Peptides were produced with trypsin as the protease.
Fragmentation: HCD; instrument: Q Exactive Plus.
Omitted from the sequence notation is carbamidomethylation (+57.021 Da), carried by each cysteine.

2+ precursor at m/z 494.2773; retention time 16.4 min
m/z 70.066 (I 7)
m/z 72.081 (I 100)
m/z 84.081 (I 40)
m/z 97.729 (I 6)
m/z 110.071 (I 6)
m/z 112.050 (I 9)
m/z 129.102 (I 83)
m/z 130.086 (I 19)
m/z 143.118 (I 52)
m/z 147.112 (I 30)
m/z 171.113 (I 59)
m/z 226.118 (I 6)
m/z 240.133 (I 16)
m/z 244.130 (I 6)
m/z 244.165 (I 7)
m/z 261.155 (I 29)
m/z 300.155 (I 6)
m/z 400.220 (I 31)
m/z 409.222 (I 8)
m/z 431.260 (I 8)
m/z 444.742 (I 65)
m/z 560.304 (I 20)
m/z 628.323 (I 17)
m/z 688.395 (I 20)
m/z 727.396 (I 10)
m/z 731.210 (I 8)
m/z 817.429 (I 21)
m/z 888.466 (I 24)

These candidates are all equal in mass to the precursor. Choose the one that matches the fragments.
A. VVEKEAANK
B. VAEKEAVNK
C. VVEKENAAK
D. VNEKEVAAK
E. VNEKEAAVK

Option B. In terms of matched b and y ions, the counts are 5 for A, 11 for B, 3 for C, 3 for D and 3 for E.

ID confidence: near certain
Fragment matches: 72.08: imm V | 84.08: imm K-NH3 | 129.10: y1-H2O | 130.09: y1-NH3 | 143.12: a2 | 147.11: y1 | 171.11: b2 | 244.13: y2-NH3 | 261.16: y2 | 300.16: b3 | 400.22: y7-H2O^2+ | 409.22: y7^2+ | 431.26: y4 | 444.74: y8^2+ | 560.30: y5 | 628.32: b6 | 688.40: y6 | 727.40: b7